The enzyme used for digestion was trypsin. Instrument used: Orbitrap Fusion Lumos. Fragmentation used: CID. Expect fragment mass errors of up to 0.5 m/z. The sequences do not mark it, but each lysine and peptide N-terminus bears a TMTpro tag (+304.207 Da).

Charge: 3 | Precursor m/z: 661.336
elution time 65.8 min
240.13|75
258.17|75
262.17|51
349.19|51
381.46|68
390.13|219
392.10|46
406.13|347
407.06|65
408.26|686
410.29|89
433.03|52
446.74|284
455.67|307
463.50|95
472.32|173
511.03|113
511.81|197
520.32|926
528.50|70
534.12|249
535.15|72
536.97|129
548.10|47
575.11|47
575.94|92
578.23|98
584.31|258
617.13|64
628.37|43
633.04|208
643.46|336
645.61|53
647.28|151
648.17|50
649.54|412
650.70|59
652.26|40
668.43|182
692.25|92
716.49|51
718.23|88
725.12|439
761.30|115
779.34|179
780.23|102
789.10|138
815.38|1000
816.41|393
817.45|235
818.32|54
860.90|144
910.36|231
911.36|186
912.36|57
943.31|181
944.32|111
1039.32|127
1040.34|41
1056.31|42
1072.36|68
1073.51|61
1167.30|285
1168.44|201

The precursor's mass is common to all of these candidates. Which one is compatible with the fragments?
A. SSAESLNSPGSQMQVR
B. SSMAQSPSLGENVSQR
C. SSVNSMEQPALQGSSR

SSVNSMEQPALQGSSR, labeled C. The counts of b and y ions that match are 3 for A, 3 for B and 20 for C.

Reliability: 99%
Peaks accounted for: 262.17 y2, 349.19 y3, 392.10 b1, 406.13 y4, 407.06 y4 iso1, 408.26 y8^2, 455.67 b6^2, 472.32 y9^2, 520.32 b7^2, 534.12 y5, 535.15 y5 iso1, 536.97 y10^2, 578.23 b3, 584.31 b8^2, 633.04 b9^2, 645.61 y12^2, 647.28 y6, 648.17 y6 iso1, 668.43 b10^2, 692.25 b4, 718.23 y7, 725.12 b11^2, 761.30 b5-18, 779.34 b5, 780.23 b5 iso1, 789.10 b12^2, 815.38 y8, 816.41 y8 iso1, 860.90 b14^2, 910.36 b6, 943.31 y9, 944.32 y9 iso1, 1039.32 b7, 1040.34 b7 iso1, 1072.36 y10